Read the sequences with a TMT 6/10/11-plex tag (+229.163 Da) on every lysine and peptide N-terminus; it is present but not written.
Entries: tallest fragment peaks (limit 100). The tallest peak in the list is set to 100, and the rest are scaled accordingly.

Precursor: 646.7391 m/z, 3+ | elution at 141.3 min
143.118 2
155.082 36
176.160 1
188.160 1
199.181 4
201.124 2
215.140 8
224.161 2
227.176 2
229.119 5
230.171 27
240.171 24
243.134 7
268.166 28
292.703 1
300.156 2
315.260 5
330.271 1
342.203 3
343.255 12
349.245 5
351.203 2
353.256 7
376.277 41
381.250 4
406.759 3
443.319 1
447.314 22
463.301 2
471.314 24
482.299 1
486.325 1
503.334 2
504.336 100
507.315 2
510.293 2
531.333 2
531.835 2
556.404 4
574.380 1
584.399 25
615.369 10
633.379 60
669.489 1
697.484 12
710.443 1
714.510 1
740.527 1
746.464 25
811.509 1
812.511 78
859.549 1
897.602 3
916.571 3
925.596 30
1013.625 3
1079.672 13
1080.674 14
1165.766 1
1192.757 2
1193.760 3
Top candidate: IQLLDLPGIIEGAK [99%]
Molecular formula: C84[13C]8H158N18[15N]2O24; Error: -0.6 ppm; Matched intensity: 91%; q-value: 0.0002; Source protein: Guanylate binding protein 128up (128up, P32234); Location: 113-126; Observed mass: 1937.195 Da; Order not shown by the fragments: none
Matched peaks:
ion	m/z
y1+	376.277
y2+	447.314
y2++	224.161
y3+	504.336
y4+	633.379
y5+	746.464
y6+	859.549
y7+	916.571
y8+	1013.625
y8++	507.315
b1+	343.255
b2+	471.314
b3+	584.399
b4+	697.484
b5+	812.511
b6+	925.596
b8+	1079.672
b9+	1192.757
y3-H2O+	486.325
y4-H2O+	615.369
a1+	315.260
a2+	443.319
a3+	556.404
a4+	669.489
a6+	897.602
int. PG	155.082
int. LL-CO	199.181
int. LD-CO	201.124
int. IE-CO	215.140
int. LL	227.176
int. LD	229.119
int. IE	243.134
int. LPG	268.166
int. IEG	300.156
int. LLD	342.203
int. LPGI	381.250
int. PGIIE	510.293
whole tag	230.171
b8+ M+1	1080.674

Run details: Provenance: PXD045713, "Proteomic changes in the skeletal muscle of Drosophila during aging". The sample was prepared from Drosophila melanogaster. Protease: trypsin. Acquired on Orbitrap Fusion with HCD.